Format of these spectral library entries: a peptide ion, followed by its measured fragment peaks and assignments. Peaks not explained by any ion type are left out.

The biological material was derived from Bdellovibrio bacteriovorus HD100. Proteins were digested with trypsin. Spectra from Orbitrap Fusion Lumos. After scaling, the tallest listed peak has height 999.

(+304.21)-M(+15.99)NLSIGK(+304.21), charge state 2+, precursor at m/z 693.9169
305.213 : 48 cleaved tag
451.320 : 68 y1
452.251 : 35 b1
502.295 : 49 b2-CH4SO
508.341 : 149 y2
566.292 : 31 b2
615.379 : 68 b3-CH4SO
621.426 : 58 y3
661.918 : 999 precursor-CH4SO++
679.375 : 37 b3
685.405 : 26 precursor-NH3++
702.411 : 72 b4-CH4SO
708.457 : 110 y4
766.409 : 52 b4
815.490 : 53 b5-CH4SO
821.539 : 35 y5
861.479 : 16 b5-H2O
872.514 : 25 b6-CH4SO
879.494 : 29 b5
935.585 : 63 y6
Confidence: confident, 99%

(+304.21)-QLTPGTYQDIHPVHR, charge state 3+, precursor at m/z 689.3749
305.215 : 734 cleaved tag
323.182 : 224 y5++
433.271 : 397 b1
508.296 : 999 y4
546.355 : 476 b2
630.378 : 401 b3-NH3
645.353 : 355 y5
647.408 : 709 b3
801.476 : 154 b5
873.465 : 303 y7
1001.520 : 172 y8
Confidence: confident, 99%

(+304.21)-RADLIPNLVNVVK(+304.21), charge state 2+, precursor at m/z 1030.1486
451.321 : 999 y1
550.391 : 377 y2
647.380 : 759 b3
705.926 : 309 b10++
706.429 : 513 b10++ M+1
755.959 : 366 y11-NH3++
763.503 : 361 y4
856.518 : 198 b5-NH3
873.554 : 423 b5
1021.642 : 291 precursor-NH3++
1022.137 : 600 precursor-NH3++ M+1
1186.752 : 297 y8
1187.754 : 346 y8 M+1
1410.842 : 180 b10
Confidence: confident, 99%

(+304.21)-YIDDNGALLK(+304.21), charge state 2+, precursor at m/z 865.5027
305.214 : 453 cleaved tag
440.283 : 238 a1
451.319 : 999 y1
468.277 : 842 b1
564.405 : 490 y2
581.362 : 328 b2
677.486 : 455 y3
696.389 : 400 b3
748.529 : 159 y4
805.549 : 232 y5
811.411 : 601 b4
856.497 : 222 precursor-H2O++
919.584 : 393 y6
925.458 : 220 b5
982.482 : 311 b6
1016.610 : 140 y7-H2O
1025.523 : 162 a7
1034.619 : 246 y7
1053.513 : 645 b7
1149.643 : 148 y8
1166.601 : 640 b8
1262.714 : 321 y9
1279.682 : 473 b9
Confidence: confident, 99%

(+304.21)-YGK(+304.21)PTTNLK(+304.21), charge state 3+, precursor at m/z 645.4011
305.215 : 298 cleaved tag
451.320 : 999 y1
468.278 : 228 b1
479.305 : 182 b3++
564.404 : 197 y2
678.447 : 148 y3
685.903 : 123 b7++
733.966 : 80 y8++
734.462 : 116 y8++ M+1
779.493 : 93 y4
977.597 : 347 y6
Confidence: confident, 99%